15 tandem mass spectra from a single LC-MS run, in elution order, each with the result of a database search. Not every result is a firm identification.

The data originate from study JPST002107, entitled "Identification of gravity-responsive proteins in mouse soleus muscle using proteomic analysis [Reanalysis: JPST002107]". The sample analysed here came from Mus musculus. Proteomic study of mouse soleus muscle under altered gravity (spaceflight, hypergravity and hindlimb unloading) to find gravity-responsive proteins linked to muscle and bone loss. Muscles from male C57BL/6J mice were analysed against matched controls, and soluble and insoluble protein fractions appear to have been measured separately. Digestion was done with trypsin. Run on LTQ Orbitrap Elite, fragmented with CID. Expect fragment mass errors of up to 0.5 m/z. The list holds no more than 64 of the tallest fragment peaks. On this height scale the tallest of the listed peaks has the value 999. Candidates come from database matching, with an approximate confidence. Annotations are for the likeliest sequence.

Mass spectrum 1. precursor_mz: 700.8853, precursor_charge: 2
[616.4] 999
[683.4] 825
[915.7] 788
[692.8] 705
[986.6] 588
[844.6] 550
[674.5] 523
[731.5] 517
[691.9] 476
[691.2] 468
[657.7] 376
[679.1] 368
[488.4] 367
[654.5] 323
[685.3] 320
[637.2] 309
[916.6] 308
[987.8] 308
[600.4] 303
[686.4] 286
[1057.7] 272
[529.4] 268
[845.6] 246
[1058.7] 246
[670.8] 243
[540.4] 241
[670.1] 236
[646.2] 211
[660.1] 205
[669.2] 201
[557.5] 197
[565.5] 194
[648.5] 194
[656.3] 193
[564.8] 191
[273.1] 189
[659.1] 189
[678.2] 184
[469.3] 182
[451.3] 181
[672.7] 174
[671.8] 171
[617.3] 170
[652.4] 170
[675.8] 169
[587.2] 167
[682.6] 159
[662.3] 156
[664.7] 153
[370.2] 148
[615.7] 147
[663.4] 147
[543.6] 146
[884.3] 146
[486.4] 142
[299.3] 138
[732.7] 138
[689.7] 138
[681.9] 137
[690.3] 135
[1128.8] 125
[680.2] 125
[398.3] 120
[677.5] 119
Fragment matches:
* 488.4 = y3 +K[Carbamidomethyl]QR
* 616.4 = y4 +K
* 731.5 = y5 +D
* 844.6 = y6 +L
* 915.7 = y7 +A
* 986.6 = y8 +A
* 1057.7 = y9 +A
* 1128.8 = y10 +A
* 600.4 = y11 2+ +A
* 657.7 = y12 2+ +N
* 273.1 = b3 +SNA
* 486.4 = b6 +AAA
* 557.5 = b7 +A
* 398.3 = b5-NH3
* 469.3 = b6-NH3
* 540.4 = b7-NH3
* 652.4 = b8-H2O
* 529.4 = y9 2+ or a7
* 691.9 = parent-H2O 2+
* 692.8 = parent-NH3 2+
* 617.3 = y4 13C
* 845.6 = y6 13C
* 916.6 = y7 13C
Leading candidate: SNAAAAALDKK[Carbamidomethyl]QR
How sure: 65%
Other contenders: SNAAAAALDK[Carbamidomethyl]KQR - 5%; something else - 30%

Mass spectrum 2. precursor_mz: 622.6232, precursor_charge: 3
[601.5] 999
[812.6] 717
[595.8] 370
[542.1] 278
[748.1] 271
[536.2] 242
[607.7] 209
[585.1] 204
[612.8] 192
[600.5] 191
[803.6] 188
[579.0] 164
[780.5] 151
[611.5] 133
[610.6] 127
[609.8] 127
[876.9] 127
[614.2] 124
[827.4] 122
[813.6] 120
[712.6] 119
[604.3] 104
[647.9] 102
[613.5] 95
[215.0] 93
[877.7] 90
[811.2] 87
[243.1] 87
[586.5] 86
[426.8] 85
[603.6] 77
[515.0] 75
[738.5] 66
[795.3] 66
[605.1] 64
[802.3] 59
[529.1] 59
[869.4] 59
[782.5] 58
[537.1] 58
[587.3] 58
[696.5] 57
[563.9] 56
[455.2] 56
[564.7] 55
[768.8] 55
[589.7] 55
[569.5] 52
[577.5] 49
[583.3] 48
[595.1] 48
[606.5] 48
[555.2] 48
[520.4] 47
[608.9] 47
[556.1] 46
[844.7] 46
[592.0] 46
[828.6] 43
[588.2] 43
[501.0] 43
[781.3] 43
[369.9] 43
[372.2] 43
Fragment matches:
* 780.5 = y6
* 647.9 = y11 2+
* 712.6 = y12 2+ +E
* 748.1 = y13 2+ +A
* 812.6 = y14 2+ +E
* 542.1 = y14 3+
* 876.9 = y15 2+ +E
* 585.1 = y15 3+
* 243.1 = b2 +LE
* 372.2 = b3 +E
* 215.0 = a2
Leading candidate: LEEAEKAADESE[Carbamidomethyl]RGM[Oxidation]K
How sure: 35%
Other contenders: LEEAEKAADESERGM[Oxidation]K[Carbamidomethyl] - 15%; LEEAEK[Carbamidomethyl]AADESERGM[Oxidation]K - 15%; something else - 35%

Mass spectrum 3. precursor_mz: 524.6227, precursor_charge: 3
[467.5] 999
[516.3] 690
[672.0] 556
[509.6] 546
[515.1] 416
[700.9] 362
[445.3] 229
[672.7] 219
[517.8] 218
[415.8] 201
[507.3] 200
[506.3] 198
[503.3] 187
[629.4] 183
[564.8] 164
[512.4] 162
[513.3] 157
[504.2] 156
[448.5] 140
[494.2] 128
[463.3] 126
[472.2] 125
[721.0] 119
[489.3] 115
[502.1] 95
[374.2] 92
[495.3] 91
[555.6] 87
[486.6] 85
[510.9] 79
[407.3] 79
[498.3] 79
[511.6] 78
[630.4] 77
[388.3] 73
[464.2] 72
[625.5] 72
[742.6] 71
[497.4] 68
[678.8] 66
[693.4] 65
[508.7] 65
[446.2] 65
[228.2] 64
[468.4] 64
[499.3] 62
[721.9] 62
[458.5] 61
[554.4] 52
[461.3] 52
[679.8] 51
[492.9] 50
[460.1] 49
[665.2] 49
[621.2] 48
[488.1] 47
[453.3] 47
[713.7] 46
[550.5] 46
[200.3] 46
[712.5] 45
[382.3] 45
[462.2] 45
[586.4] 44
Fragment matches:
* 374.2 = y3 +QAR
* 445.3 = y4 +A
* 516.3 = y5 +A
* 629.4 = y6 +L
* 586.4 = y11 2+
* 700.9 = y13 2+ +TK
* 415.8 = b7 2+
* 472.2 = b8 2+ +L
* 564.8 = b10 2+ +LA
* 512.4 = b4-NH3
* 463.3 = b8-H2O 2+
* 446.2 = y4 13C
* 630.4 = y6 13C
Leading candidate: [Carbamidomethyl]-NTKKEGDLLAAQAR
How sure: 40%
Other contenders: NTK[Carbamidomethyl]KEGDLLAAQAR - 25%; NTKK[Carbamidomethyl]EGDLLAAQAR - 5%; something else - 30%

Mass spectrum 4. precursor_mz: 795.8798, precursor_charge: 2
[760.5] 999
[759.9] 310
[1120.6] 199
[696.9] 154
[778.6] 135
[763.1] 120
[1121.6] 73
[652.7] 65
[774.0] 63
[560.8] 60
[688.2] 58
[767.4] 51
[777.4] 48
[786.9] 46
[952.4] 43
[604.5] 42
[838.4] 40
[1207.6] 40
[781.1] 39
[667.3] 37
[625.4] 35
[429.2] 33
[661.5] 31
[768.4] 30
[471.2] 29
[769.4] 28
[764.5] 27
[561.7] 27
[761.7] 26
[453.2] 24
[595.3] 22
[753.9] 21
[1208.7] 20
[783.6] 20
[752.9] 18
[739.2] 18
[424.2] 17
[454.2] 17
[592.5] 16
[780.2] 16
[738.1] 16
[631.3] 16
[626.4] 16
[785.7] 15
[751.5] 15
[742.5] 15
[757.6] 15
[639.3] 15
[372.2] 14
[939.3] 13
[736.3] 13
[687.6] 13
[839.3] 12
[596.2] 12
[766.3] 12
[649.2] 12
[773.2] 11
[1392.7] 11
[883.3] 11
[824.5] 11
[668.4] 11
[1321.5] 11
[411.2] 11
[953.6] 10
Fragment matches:
* 767.4 = y5
* 838.4 = y6 +A
* 952.4 = y7 +N
* 1120.6 = y9 +PA
* 560.8 = y9 2+
* 1207.6 = y10 +S
* 604.5 = y10 2+
* 661.5 = y11 2+ +N
* 696.9 = y12 2+ +A
* 595.3 = y10-H2O 2+
* 453.2 = b5-H2O
* 786.9 = parent-H2O 2+
* 768.4 = y5 13C
* 839.3 = y6 13C
* 953.6 = y7 13C
* 1121.6 = y9 13C
* 1208.7 = y10 13C
Leading candidate: VVANSPANADYQE[Carbamidomethyl]R
How sure: 55%
Other contenders: VVANSPANAD[Carbamidomethyl]YQER - 15%; something else - 30%

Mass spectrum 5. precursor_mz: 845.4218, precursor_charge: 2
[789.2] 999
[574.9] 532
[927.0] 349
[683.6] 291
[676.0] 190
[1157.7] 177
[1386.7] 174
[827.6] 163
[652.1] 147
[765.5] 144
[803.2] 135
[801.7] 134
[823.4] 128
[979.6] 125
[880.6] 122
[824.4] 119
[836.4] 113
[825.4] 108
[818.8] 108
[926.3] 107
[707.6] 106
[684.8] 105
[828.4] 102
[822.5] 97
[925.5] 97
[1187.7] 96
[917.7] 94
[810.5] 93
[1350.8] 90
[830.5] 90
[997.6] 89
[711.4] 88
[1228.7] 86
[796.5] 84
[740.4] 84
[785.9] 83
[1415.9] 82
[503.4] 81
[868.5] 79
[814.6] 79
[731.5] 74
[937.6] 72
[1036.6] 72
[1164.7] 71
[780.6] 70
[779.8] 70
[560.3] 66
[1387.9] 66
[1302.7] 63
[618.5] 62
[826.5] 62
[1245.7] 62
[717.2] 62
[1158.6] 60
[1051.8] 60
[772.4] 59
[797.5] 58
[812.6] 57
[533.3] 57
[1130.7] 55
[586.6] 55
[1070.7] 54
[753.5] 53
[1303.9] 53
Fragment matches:
* 503.4 = y4
* 618.5 = y5 +D
* 765.5 = y6 +F
* 880.6 = y7 +D
* 979.6 = y8 +V
* 1164.7 = y9 +K[Carbamidomethyl]
* 1350.8 = y11 +GE
* 676.0 = y11 2+
* 740.4 = y12 2+ +E
* 789.2 = y13 2+ +P
* 711.4 = b6
* 810.5 = b7 +V
* 925.5 = b8 +D
* 1187.7 = b10 +FD
* 1302.7 = b11 +D
* 652.1 = b11 2+
* 1415.9 = b12 +I
* 683.6 = a6
* 836.4 = parent-H2O 2+
Leading candidate: IPEGEK[Carbamidomethyl]VDFDDIQK
How sure: 70%
Other contenders: something else - 30%

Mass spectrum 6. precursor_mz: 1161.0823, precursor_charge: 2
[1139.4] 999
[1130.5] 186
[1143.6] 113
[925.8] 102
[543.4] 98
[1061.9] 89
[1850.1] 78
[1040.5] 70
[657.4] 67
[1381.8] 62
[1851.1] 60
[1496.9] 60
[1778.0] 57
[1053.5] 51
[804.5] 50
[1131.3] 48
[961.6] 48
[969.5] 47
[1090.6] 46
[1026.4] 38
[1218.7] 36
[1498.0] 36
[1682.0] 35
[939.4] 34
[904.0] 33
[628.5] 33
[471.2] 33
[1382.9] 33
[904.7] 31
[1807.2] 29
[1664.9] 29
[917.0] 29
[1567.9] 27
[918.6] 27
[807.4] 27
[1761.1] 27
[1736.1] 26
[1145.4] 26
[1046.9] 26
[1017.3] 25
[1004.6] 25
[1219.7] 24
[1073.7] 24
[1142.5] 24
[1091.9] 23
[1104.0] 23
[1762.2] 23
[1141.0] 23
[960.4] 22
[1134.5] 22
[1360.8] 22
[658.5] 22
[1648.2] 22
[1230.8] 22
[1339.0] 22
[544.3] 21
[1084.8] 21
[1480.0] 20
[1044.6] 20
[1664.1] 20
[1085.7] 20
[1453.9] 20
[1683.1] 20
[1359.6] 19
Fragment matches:
* 543.4 = y5
* 961.6 = y8 +RFN[Deamidated]
* 1090.6 = y9 +E
* 1218.7 = y10 +Q
* 1381.8 = y11 +Y
* 1496.9 = y12 +D
* 1567.9 = y13 +A
* 1682.0 = y14 +N
* 1850.1 = y16 +PA
* 925.8 = y16 2+
* 1061.9 = y19 2+ +ANS
* 471.2 = b5
* 939.4 = b10
* 1230.8 = b12 +YQ
* 1359.6 = b13 +E
* 1778.0 = b16 +RFN[Deamidated]
* 1073.7 = y9-NH3
* 1664.9 = y14-NH3
* 807.4 = b9-NH3
* 544.3 = y5 13C
* 1219.7 = y10 13C
* 1382.9 = y11 13C
* 1498.0 = y12 13C
* 1683.1 = y14 13C
* 1851.1 = y16 13C
Leading candidate: VVANSPANADYQERFN[Deamidated]PSVLK with an M+1 precursor
How sure: 70%
Other contenders: something else - 30%

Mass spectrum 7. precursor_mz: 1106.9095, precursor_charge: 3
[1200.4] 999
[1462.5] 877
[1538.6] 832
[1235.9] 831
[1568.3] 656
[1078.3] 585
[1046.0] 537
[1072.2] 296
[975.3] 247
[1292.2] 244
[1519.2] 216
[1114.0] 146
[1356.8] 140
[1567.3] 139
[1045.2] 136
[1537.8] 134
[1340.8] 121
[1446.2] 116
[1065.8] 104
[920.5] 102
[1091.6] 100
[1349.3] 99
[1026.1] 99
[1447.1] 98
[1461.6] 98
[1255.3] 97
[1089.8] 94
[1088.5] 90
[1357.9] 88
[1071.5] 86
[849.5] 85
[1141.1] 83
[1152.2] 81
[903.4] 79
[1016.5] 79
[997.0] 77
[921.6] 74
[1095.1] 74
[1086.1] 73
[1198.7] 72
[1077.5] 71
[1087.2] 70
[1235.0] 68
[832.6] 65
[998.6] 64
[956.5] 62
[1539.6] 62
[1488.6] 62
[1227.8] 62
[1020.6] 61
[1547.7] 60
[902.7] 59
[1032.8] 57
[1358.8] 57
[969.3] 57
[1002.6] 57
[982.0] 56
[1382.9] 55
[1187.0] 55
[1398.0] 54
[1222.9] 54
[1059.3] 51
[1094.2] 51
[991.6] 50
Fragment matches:
* 1200.4 = y22 2+
* 1235.9 = y23 2+ +A
* 1292.2 = y24 2+ +I
* 1349.3 = y25 2+ +N
* 1462.5 = y27 2+ +PE
* 975.3 = y27 3+
* 1519.2 = y28 2+ +N
* 1568.3 = y29 2+ +P
* 849.5 = b8
* 920.5 = b9 +A
* 1538.6 = b29 2+
* 1026.1 = b29 3+
* 1016.5 = y9-H2O
* 903.4 = b9-NH3
* 1078.3 = y30 3+ or b21 2+
* 921.6 = b9 13C
Leading candidate: SPPNPENIAPGYSGPLKEIPPERFN[Deamidated]TTAVPK
How sure: 45%
Other contenders: something else - 55%

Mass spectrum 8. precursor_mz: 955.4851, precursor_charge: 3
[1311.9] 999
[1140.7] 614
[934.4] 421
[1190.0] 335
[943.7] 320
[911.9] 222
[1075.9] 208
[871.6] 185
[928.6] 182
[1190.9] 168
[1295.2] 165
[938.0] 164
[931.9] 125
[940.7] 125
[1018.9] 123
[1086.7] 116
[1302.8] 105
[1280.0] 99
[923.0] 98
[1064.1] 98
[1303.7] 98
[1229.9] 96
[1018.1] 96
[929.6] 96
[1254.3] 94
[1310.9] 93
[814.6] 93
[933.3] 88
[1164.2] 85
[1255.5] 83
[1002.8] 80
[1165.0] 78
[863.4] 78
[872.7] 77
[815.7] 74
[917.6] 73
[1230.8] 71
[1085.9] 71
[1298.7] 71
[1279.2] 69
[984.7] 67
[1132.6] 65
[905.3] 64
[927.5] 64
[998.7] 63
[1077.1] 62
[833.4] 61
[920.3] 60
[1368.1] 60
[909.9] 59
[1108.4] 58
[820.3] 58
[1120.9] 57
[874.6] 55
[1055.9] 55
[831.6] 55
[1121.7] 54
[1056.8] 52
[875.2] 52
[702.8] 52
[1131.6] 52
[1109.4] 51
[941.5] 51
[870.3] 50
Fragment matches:
* 814.6 = y7
* 927.5 = y8 +I
* 998.7 = y9 +A
* 943.7 = y16 2+
* 1064.1 = y18 2+ +LQ
* 934.4 = b15 2+
* 833.4 = b7-H2O
Leading candidate: EFEMSNLQSK[Carboxymethyl]IEDEQAIGIQLQKK
How sure: 30%
Other contenders: EFEMSNLQSKIEDEQAIGIQLQK[Carboxymethyl]K - 5%; something else - 65%

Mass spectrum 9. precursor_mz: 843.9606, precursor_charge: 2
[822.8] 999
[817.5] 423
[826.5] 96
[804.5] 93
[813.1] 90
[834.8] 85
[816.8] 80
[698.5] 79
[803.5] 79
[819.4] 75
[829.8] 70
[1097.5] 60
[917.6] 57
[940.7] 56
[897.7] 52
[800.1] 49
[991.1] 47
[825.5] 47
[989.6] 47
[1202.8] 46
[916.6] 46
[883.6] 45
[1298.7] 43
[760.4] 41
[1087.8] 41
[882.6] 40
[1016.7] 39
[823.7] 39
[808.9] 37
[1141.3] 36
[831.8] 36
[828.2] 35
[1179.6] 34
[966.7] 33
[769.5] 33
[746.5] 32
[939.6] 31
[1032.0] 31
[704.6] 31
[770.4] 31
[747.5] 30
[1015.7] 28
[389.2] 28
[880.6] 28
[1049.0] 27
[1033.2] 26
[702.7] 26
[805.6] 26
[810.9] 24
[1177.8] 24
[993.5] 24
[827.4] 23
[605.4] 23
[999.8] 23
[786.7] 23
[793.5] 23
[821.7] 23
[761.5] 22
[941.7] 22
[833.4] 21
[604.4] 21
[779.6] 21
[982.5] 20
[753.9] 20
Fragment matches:
* 698.5 = y6
* 826.5 = y7 +Q
* 940.7 = y8 +N
* 1087.8 = y9 +F
* 1202.8 = y10 +D
* 747.5 = b7
* 989.6 = b9 +NQ
* 1298.7 = b12 +PLV
* 834.8 = parent-H2O 2+
* 827.4 = y7 13C
* 941.7 = y8 13C
Leading candidate: [Carbamidomethyl]-LSGGIDFNQPLVITR
How sure: 40%
Other contenders: something else - 60%

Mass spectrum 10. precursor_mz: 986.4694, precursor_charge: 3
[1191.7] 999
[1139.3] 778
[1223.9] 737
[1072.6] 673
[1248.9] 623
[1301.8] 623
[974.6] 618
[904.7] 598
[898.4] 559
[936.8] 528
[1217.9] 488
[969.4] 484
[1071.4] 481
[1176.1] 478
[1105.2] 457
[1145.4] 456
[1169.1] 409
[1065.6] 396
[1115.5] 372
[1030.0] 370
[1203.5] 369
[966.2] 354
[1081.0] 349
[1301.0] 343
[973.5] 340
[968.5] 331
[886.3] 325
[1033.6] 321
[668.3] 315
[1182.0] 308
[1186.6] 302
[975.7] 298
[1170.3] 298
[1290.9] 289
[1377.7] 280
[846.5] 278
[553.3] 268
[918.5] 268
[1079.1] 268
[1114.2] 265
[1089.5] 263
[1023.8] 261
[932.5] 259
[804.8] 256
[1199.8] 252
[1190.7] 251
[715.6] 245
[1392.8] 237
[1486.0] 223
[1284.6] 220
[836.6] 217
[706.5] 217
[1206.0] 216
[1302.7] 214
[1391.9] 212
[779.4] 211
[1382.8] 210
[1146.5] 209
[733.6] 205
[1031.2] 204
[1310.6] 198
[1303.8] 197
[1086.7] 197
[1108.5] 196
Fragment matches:
* 553.3 = y5
* 668.3 = y6 +D
* 898.4 = y8 +TE
* 1186.6 = y10 +C[Carbamidomethyl]Q
* 1114.2 = y20 2+
* 973.5 = b9
* 1086.7 = b10 +L
* 715.6 = b13 2+ +TLE
* 886.3 = b16 2+ +ILD
* 966.2 = b17 2+ +C[Carbamidomethyl]
* 1030.0 = b18 2+ +Q
* 1081.0 = b19 2+ +T
* 1145.4 = b20 2+ +E
* 1310.6 = b24 2+
* 1391.9 = b25 2+ +Y
* 779.4 = y7-H2O
* 1284.6 = y11-NH3
* 706.5 = b13-H2O 2+
* 1382.8 = b25-H2O 2+
* 846.5 = a8
Leading candidate: IHYTNTSGVLTLEILDC[Carbamidomethyl]QTEDGGTYR with an M+1 precursor
How sure: 55%
Other contenders: IHYTN[Deamidated]TSGVLTLEILDC[Carbamidomethyl]QTEDGGTYR - 25%; something else - 20%

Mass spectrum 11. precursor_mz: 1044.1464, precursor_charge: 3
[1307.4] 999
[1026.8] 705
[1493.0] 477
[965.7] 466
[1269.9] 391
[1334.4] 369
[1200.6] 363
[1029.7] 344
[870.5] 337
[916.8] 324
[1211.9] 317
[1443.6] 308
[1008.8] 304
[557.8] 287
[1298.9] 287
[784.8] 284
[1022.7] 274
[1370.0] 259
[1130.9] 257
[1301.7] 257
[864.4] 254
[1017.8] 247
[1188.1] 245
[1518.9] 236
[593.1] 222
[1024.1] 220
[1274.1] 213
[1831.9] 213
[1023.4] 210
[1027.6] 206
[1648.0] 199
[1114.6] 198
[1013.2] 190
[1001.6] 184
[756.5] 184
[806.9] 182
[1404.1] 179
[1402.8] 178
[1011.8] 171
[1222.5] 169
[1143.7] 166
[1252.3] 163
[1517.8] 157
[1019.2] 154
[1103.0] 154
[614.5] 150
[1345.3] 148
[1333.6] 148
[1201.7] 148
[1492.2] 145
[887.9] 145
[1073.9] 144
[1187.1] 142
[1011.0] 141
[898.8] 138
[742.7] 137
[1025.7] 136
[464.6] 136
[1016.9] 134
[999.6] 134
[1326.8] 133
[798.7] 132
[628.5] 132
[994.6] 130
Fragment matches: no ion series assigned
Leading candidate: no confident match

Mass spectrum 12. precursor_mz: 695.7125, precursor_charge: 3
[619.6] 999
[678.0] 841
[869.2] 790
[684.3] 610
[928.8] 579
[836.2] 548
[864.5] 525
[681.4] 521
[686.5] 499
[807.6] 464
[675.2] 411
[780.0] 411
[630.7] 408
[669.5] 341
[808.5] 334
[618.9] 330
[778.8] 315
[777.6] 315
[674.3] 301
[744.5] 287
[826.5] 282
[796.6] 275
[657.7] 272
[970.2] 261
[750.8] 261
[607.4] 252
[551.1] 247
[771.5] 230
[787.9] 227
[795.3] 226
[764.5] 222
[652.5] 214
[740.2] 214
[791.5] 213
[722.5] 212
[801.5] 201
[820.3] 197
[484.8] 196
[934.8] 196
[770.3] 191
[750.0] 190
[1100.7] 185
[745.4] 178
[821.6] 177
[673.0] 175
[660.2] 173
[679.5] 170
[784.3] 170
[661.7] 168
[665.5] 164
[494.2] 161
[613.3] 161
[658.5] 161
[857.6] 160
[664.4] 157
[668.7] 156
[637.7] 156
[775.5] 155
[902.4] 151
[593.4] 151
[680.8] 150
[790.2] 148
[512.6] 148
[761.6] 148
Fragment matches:
* 494.2 = y4
* 744.5 = y6 +HL
* 857.6 = y7 +L
* 722.5 = y12 2+
* 778.8 = y13 2+ +L
* 771.5 = b6
* 740.2 = b12 2+
* 796.6 = b13 2+ +L
* 934.8 = b15 2+ +EF
* 970.2 = b16 2+ +A
* 551.1 = y9 2+ or b9 2+
* 607.4 = y5 or y10 2+
* 1100.7 = y9 or b9
* 745.4 = y6 13C
Leading candidate: [Carbamidomethyl]-TEKLLETIDQLHLEFAK
How sure: 20%
Other contenders: TEKLLE[Carbamidomethyl]TIDQLHLEFAK - 20%; TEK[Carbamidomethyl]LLETIDQLHLEFAK - 15%; TEKLLETID[Carbamidomethyl]QLHLEFAK - 5%; something else - 40%

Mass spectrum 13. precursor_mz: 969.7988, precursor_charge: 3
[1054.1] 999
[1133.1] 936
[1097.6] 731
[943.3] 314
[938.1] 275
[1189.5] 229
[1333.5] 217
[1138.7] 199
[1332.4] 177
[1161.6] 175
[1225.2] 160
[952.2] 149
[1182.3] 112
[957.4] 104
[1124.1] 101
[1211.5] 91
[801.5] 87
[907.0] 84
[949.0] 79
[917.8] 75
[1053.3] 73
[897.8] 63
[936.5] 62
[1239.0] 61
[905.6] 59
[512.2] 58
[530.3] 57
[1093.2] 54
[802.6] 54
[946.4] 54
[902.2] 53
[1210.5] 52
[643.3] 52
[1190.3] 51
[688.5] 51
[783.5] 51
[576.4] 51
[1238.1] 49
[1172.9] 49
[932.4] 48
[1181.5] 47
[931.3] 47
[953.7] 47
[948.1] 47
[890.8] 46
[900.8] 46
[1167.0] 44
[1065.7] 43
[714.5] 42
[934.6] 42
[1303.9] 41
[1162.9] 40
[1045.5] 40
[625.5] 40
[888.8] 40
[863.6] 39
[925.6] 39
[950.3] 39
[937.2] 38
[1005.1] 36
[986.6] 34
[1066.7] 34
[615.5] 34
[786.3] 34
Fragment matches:
* 1054.1 = y18 2+
* 1097.6 = y19 2+ +S
* 1133.1 = y20 2+ +A
* 1189.5 = y21 2+ +I
* 1225.2 = y22 2+ +A
* 530.3 = b5
* 643.3 = b6 +I
* 714.5 = b7 +A
* 801.5 = b8 +S
* 1211.5 = y10-NH3
* 1124.1 = y20-H2O 2+
* 512.2 = b5-H2O
* 802.6 = b8 13C
Leading candidate: SELEAIASPPAETHVFTVEDFDAFQ[Deamidated]R
How sure: 70%
Other contenders: something else - 30%

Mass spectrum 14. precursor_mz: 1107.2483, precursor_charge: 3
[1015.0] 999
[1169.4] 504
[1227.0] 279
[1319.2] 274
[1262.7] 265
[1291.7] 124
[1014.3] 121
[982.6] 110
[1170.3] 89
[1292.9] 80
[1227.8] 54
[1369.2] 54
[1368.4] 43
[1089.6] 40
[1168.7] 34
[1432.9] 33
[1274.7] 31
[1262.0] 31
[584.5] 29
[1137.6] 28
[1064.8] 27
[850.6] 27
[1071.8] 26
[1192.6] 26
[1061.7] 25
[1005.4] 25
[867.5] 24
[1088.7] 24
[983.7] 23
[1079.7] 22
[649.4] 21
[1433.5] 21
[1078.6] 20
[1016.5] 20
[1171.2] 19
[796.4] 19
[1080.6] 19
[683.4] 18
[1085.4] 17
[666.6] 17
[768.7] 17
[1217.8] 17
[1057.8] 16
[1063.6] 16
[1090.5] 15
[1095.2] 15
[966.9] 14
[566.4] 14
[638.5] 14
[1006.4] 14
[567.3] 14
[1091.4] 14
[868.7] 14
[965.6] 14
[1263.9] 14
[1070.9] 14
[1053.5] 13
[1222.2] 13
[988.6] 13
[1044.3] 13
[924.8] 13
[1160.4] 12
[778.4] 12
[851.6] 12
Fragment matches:
* 1015.0 = y17 2+
* 1064.8 = y18 2+ +V
* 1169.4 = y20 2+ +PL
* 1227.0 = y21 2+ +D
* 1262.7 = y22 2+ +A
* 1319.2 = y23 2+ +L
* 1433.5 = y25 2+ +EV
* 584.5 = b5
* 867.5 = b8 +VLA
* 982.6 = b9 +D
* 1079.7 = b10 +P
* 1192.6 = b11 +L
* 1291.7 = b12 +V
* 850.6 = b8-NH3
* 1061.7 = b10-H2O
* 1274.7 = b12-NH3
* 851.6 = b8-NH3 13C
* 983.7 = b9 13C
* 1080.6 = b10 13C
* 1292.9 = b12 13C
Leading candidate: LVNQEVLADPLVPPQ[Deamidated]LTIKDFYM[Oxidation]TDSISR
How sure: 65%
Other contenders: LVNQEVLADPLVPPQLTIKDFYM[Oxidation]TDSISR with an M+1 precursor - 5%; LVNQEVLADPLVPP[Oxidation]Q[Deamidated]LTIKDFYMTDSISR - 5%; something else - 25%

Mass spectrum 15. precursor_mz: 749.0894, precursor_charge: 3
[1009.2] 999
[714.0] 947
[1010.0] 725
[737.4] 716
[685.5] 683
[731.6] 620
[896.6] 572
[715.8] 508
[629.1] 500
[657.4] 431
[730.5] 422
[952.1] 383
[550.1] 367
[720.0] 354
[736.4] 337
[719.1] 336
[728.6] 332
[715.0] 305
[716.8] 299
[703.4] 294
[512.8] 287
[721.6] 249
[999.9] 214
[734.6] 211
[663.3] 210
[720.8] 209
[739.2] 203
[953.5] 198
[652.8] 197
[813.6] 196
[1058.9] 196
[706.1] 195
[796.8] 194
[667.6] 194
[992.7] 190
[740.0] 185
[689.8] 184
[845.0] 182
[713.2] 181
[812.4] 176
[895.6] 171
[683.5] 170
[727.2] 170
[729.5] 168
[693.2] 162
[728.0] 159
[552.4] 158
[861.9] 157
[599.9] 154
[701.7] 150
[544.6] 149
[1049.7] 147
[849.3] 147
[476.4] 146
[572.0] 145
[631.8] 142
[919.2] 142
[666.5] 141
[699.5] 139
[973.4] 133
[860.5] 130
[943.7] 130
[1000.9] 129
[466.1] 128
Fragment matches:
* 943.7 = y8
* 845.0 = y15 2+
* 895.6 = y16 2+ +T
* 952.1 = y17 2+ +L
* 1009.2 = y18 2+ +N
* 685.5 = b6
* 1049.7 = b19 2+
* 683.5 = y6-H2O
Leading candidate: VKNLTEEMAGLDEIIVKLTK with an M+1 precursor
How sure: 98%
Formula: C99H174N24O32S | Intensity explained: 16% | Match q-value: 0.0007